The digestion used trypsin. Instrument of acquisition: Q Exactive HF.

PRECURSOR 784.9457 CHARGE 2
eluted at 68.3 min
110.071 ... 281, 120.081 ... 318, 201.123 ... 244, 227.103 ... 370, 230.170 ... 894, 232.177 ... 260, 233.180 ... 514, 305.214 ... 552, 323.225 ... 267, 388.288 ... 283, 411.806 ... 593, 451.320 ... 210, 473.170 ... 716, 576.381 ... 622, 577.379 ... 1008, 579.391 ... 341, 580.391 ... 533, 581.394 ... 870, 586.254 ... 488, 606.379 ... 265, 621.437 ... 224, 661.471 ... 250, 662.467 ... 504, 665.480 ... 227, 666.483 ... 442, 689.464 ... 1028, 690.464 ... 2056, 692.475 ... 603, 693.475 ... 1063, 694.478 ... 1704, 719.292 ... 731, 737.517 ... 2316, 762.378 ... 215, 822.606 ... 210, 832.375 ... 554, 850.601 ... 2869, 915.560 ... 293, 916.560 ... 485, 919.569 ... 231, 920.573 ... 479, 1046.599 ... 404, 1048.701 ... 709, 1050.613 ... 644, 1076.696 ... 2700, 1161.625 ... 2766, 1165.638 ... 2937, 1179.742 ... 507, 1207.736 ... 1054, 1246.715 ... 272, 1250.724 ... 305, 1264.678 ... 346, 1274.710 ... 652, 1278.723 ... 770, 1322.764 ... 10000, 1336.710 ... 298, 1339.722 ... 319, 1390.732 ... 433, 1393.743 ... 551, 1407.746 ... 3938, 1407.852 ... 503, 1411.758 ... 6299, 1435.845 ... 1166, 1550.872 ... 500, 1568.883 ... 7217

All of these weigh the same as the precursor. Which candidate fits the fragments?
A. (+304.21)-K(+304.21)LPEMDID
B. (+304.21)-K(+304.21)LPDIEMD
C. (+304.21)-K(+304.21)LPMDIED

A, which is (+304.21)-K(+304.21)LPEMDID. Matched b and y fragment ions: 8 for A, 5 for B and 5 for C.

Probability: 99%
Ion assignments: 305.214 [cleaved tag], 473.170 [int(PEMD)], 586.254 [int(PEMDI)], 719.292 [y6], 737.517 [b1], 822.606 [a2], 832.375 [y7], 850.601 [b2], 1048.701 [a4], 1076.696 [b4], 1179.742 [a5], 1207.736 [b5], 1322.764 [b6], 1407.852 [a7], 1435.845 [b7], 1568.883 [precursor]